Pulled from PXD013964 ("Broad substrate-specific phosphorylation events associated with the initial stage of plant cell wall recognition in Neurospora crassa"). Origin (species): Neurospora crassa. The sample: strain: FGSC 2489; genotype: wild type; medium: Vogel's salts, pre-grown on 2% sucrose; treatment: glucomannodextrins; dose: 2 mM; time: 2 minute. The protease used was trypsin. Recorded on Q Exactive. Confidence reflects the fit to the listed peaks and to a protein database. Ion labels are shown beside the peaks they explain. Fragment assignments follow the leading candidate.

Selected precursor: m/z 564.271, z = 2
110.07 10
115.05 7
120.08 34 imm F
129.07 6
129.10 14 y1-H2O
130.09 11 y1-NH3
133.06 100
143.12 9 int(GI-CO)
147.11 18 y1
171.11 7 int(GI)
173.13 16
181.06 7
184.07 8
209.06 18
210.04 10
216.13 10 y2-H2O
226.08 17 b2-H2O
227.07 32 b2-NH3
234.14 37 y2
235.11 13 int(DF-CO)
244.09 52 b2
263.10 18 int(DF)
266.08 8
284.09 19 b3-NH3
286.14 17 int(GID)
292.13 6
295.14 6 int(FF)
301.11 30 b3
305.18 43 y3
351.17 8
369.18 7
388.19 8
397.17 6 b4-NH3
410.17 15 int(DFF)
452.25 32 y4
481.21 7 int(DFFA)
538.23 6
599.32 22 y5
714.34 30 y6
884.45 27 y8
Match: DQGIDFFASK
Conf.: 98%
Mods: none; Protein match: Malate dehydrogenase (tca-15, Q7S1D6); Residues: 278-287; Taxon: Neurospora crassa; Order not shown by the fragments: D1-Q2